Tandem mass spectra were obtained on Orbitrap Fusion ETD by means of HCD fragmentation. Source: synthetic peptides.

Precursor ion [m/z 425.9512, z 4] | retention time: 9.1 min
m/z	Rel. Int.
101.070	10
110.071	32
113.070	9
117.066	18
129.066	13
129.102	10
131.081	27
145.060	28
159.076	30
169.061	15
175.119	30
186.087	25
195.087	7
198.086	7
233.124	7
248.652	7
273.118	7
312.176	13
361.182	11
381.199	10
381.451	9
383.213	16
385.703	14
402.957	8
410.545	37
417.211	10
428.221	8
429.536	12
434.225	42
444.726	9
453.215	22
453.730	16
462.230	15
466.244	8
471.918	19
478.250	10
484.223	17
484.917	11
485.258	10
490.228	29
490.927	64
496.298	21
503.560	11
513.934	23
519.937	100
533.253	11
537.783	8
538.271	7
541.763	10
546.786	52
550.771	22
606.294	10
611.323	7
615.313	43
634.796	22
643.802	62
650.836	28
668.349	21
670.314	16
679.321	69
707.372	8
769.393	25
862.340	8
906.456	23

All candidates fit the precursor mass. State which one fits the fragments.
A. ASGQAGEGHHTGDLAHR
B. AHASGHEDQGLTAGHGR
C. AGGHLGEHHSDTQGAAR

Option A. Per candidate, the matched b and y ions number 16 for A, 1 for B and 3 for C.

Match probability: 99%
Fragment assignments:
175.12	y1
312.18	y2
383.21	y3
496.30	y4
248.65	y4++
611.32	y5
668.35	y6
769.39	y7
906.46	y8
453.73	y8++
550.77	y10++
643.80	y12++
429.54	y12+++
679.32	y13++
453.22	y13+++
159.08	b2
444.73	y8-H2O++
541.76	y10-H2O++
606.29	y11-H2O++
634.80	y12-H2O++
670.31	y13-H2O++
198.09	b3-H2O
131.08	a2
117.07	internal-SG-CO
129.07	internal-AG
145.06	internal-SG
186.09	internal-GQ
195.09	internal-GH
273.12	internal-SGQ
101.07	immonium Q
110.07	immonium H